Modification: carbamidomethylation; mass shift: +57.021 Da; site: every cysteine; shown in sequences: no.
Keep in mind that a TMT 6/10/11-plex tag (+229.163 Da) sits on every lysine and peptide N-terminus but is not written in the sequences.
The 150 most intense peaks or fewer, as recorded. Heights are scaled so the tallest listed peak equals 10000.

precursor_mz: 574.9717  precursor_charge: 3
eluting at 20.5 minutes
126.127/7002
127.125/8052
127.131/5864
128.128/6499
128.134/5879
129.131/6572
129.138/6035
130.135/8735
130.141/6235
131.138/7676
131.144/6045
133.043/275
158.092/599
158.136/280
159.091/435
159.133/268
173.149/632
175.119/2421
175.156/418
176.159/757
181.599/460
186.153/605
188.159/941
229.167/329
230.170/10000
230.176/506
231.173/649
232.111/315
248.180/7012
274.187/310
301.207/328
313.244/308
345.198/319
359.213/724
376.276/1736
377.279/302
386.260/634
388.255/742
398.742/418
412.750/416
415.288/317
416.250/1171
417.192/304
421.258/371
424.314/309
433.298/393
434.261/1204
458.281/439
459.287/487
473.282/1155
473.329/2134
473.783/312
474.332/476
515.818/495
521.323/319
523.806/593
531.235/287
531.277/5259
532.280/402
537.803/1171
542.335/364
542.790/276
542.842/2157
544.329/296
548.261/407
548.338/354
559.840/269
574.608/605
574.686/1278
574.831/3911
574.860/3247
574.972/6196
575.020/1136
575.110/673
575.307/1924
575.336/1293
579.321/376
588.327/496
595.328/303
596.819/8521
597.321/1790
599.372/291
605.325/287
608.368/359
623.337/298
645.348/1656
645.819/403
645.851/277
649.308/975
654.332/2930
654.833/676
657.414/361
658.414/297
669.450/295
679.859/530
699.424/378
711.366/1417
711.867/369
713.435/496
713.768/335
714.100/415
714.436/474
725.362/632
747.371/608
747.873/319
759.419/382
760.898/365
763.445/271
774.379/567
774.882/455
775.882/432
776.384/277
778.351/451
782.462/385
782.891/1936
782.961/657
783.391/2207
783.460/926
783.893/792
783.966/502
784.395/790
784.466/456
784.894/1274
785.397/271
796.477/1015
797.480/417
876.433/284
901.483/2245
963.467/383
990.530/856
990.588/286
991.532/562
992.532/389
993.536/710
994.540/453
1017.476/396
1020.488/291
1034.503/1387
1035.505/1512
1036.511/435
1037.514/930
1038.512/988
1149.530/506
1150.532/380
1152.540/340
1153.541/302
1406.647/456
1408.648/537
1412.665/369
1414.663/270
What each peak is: tag reporter at 126.127; tag reporter at 127.125; tag reporter at 127.131; tag reporter at 128.128; tag reporter at 128.134; tag reporter at 129.131; tag reporter at 129.138; tag reporter at 130.135; tag reporter at 130.141; tag reporter at 131.138; tag reporter at 131.144; imm C(cam) at 133.043; y1-NH3 at 158.092; imm W at 159.091; y1 at 175.119; tag ion at 230.170; tag ion 13C at 231.173; y2 at 274.187; a1 at 388.255; b1 at 416.250; y3-NH3 at 417.192; b4²⁺ at 473.282; b4²⁺ 13C at 473.783; y4-NH3 at 531.235; b2 at 531.277; b2 13C at 532.280; b5²⁺ at 537.803; internal GKE at 544.329; y4 at 548.261; precursor³⁺ at 574.972; precursor³⁺ 13C at 575.307; b6-H2O²⁺ at 579.321; b6²⁺ at 588.327; y8²⁺ at 596.819; y8²⁺ 13C at 597.321; b7²⁺ at 645.348; y9-NH3²⁺ at 645.819; b7²⁺ 13C at 645.851; y5 at 649.308; y9²⁺ at 654.332; y9²⁺ 13C at 654.833; b8²⁺ at 725.362; y6 at 778.351
Assignment: WDGKETNCVR
Match confidence: 99%
Mass error: +0.5 ppm
Bonds covered: 8 of 9
Neutral mass: 1721.893 Da
Order not shown by the fragments: G3-K4

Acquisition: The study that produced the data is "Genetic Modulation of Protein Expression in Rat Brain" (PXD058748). The sample was sourced from Rattus norvegicus. Sample details: material: whole brain. The digestion used trypsin. These are HCD spectra acquired on Orbitrap Fusion.